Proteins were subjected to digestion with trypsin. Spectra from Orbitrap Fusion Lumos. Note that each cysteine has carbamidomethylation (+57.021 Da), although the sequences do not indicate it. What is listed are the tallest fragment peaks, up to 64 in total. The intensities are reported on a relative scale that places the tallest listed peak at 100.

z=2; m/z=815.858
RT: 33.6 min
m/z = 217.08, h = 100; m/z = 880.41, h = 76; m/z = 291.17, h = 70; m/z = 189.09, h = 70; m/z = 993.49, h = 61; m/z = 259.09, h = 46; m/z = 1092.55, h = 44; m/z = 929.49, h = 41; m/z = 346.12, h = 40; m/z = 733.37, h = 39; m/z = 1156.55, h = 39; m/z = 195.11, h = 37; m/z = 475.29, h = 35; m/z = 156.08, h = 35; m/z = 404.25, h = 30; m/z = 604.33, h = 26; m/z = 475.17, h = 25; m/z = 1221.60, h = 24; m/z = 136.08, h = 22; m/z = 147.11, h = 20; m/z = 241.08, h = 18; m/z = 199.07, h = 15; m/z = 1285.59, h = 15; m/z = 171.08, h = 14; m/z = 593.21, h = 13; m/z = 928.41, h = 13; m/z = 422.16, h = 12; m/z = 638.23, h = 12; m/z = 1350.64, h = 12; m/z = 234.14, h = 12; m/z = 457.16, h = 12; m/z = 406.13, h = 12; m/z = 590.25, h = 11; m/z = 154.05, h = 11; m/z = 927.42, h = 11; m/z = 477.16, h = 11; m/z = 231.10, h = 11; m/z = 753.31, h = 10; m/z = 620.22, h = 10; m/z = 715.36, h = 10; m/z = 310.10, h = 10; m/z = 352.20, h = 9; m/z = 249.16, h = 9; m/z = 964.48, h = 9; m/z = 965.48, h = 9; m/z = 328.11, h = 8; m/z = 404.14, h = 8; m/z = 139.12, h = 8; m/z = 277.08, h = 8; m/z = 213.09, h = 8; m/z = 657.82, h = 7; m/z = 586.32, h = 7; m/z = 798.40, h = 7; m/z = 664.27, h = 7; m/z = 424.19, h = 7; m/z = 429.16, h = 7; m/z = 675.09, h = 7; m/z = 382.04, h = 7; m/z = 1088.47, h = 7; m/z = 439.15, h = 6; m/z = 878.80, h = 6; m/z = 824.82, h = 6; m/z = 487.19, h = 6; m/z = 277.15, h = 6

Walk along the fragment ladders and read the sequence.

The 2+ precursor at m/z 815.858 corresponds to a neutral mass of 1629.701 Da.

y ladder, starting at 19.018 for water plus a proton, read from the C-terminus:
y1 147.11: +128.09 = K
y2 234.14: +87.03 = S
y3 291.17: +57.03 = G
y4 404.25: +113.08 = L/I
y5 475.29: +71.04 = A
y6 604.33: +129.04 = E
y7 733.37: +129.04 = E
y8 880.41: +147.04 = M(+15.99)
y9 993.49: +113.08 = L/I
y10 1156.55: +163.06 = Y
y11 1285.59: +129.04 = E
From the final y ion to the whole peptide (MH+): 345.12 = a stretch of undetermined residues

b series | from N-terminus | start H+ (1.007):
b2 217.08: +216.07 = a gap (could be D + T, or E + S, in either order)
b3 346.12: +129.04 = E
b4 475.17: +129.05 = E
b5 638.23: +163.06 = Y

Result: (216.07 Da)EEYLM(ox)EEALGSK, incomplete where a mass is shown. Read L as L or I.

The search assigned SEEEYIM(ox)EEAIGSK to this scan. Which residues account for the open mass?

216.07 = SE (calculated 216.075)
The whole peptide comes to 1629.708 Da, against 1629.701 measured.

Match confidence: 0.99
Explained peaks: Imm-Y = 136.08, y1 = 147.11, a2 = 189.09, b2-18 = 199.07, b2 = 217.08, internal EE-28 = 231.10, y2 = 234.14, internal EE-18 = 241.08, internal YI-28 = 249.16, internal EE = 259.09, internal M(ox)E = 277.08, internal YI = 277.15, y3 = 291.17, b3-18 = 328.11, b3 = 346.12, internal EEY-18 = 404.14, y4 = 404.25, internal M(ox)EE = 406.13, internal EEY = 422.16, internal YIM(ox) = 424.19, b4-18 = 457.16, b4 = 475.17, y5 = 475.29, internal M(ox)EEA = 477.16, y6-18 = 586.32, y6 = 604.33, b5-18 = 620.22, b5 = 638.23, y7-18 = 715.36, y7 = 733.37, y8 = 880.41, y9-64 = 929.49, y9 = 993.49, y10-64 = 1092.55, y10 = 1156.55, y11-64 = 1221.60, y11 = 1285.59, y12-64 = 1350.64